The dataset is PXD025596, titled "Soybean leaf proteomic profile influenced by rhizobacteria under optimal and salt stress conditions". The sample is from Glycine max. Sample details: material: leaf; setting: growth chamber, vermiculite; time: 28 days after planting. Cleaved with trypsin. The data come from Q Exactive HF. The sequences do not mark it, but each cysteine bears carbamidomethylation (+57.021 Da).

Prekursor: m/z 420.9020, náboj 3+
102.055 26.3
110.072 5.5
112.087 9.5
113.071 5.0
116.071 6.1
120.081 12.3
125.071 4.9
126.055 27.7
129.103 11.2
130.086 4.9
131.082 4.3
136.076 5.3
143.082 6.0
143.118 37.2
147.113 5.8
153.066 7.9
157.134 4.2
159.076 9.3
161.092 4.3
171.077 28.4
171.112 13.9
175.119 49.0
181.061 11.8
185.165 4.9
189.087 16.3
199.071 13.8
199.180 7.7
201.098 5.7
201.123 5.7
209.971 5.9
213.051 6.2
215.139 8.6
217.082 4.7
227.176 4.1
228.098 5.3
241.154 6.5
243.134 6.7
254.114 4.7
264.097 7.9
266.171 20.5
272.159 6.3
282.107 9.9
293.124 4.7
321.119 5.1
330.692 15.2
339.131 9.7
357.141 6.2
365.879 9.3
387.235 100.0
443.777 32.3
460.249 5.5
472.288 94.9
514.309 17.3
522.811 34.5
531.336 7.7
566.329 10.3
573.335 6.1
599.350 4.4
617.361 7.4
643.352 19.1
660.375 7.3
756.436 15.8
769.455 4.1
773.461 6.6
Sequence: ESTGILESLRR 0.99
Precursor mass error: +0.6 ppm
Intensity explained: 70%
Cleavages seen: 8 of 10
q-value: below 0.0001
Observed mass: 1259.684 Da
Stretches of unproven order: S8-R10
Peak assignments: y1 (175.119), y4 (531.336), y4^2 (266.171), y5 (660.375), y5^2 (330.692), y6 (773.461), y6^2 (387.235), y7^2 (443.777), y8^2 (472.288), y9^2 (522.811), y10^2 (566.329), b2 (217.082), y4-NH3 (514.309), y5-NH3 (643.352), y6-NH3 (756.436), b2-H2O (199.071), b4-H2O (357.141), a1 (102.055), a2 (189.087), internal TG-CO (131.082), internal GI-CO (143.118), internal TG (159.076), internal GI (171.112), internal IL-CO (199.180), internal SL (201.123), internal LE-CO (215.139), internal IL (227.176), internal LE (243.134), internal TGI (272.159), imm R-NH3 (112.087)